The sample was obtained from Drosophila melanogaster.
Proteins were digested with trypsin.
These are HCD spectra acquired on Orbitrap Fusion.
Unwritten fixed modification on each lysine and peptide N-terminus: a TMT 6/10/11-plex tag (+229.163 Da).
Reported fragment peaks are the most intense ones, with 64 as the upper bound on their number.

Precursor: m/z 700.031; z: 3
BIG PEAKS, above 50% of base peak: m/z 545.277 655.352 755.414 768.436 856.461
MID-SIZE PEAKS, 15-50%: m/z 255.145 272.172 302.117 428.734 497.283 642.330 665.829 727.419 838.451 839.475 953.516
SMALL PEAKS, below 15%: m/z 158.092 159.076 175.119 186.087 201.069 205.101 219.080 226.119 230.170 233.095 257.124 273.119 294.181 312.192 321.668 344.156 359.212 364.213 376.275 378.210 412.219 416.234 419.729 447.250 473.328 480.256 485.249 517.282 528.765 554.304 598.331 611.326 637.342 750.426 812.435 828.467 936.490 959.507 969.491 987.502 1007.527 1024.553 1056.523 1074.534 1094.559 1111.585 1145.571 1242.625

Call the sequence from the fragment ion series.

The precursor at m/z 700.031 with charge 3+ has a neutral mass of 2097.071 Da.

y ladder from the C-terminus, baseline water + proton = 19.018:
y1 175.119: +156.101 = R
y2 272.172: +97.053 = P
y4 497.283: +225.111 = a mass that would fit P + Q
y5 598.331: +101.048 = T
y6 655.352: +57.021 = G
y7 768.436: +113.084 = L/I
y8 839.475: +71.039 = A
y9 953.516: +114.041 = N
y10 1024.553: +71.037 = A
y11 1111.585: +87.032 = S
y12 1242.625: +131.040 = M
Mass difference, last y ion to MH+: 855.45 = residues not identified by this step

b ladder from the N-terminus, baseline proton = 1.007:
b1 359.212: +358.205 = E with the terminal +229.16
b2 416.234: +57.022 = G
b3 545.277: +129.043 = E
b4 642.330: +97.053 = P
b5 755.414: +113.084 = L/I
b6 856.461: +101.047 = T
b7 987.502: +131.041 = M
b8 1074.534: +87.032 = S
b9 1145.571: +71.037 = A

Reading, N- to C-terminus: EGEPLTMSANALGT(225.111 Da)PR (unresolved stretches are given as masses). L is written for L/I.

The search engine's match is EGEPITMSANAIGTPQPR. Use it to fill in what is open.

PQ accounts for the 225.111 gap (calc. 225.111).
The peptide's calculated mass is 2097.073 Da.

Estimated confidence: 99%
Peak assignments: 158.092 y(1)-NH3, 159.076 internal SA, 175.119 y(1), 186.087 internal AN, 201.069 internal MS-H2O, 205.101 internal TM-CO, 219.080 internal MS, 226.119 internal PQ, 230.170 whole tag, 233.095 internal TM, 255.145 y(2)-NH3, 257.124 internal ANA, 272.172 y(2), 273.119 internal SAN, 294.181 internal PIT-H2O, 312.192 internal PIT, 344.156 internal SANA, 359.212 b(1), 416.234 b(2), 480.256 y(4)-NH3, 497.283 y(4), 517.282 a(3), 545.277 b(3), 598.331 y(5), 637.342 y(6)-H2O, 642.330 b(4), 655.352 y(6), 727.419 a(5), 750.426 y(7)-H2O, 755.414 b(5), 768.436 y(7), 828.467 a(6), 838.451 b(6)-H2O, 839.475 y(8), 856.461 b(6), 936.490 y(9)-NH3, 953.516 y(9), 959.507 a(7), 969.491 b(7)-H2O, 987.502 b(7), 1007.527 y(10)-NH3, 1024.553 y(10), 1056.523 b(8)-H2O, 1074.534 b(8), 1094.559 y(11)-NH3, 1111.585 y(11), 1145.571 b(9), 1242.625 y(12)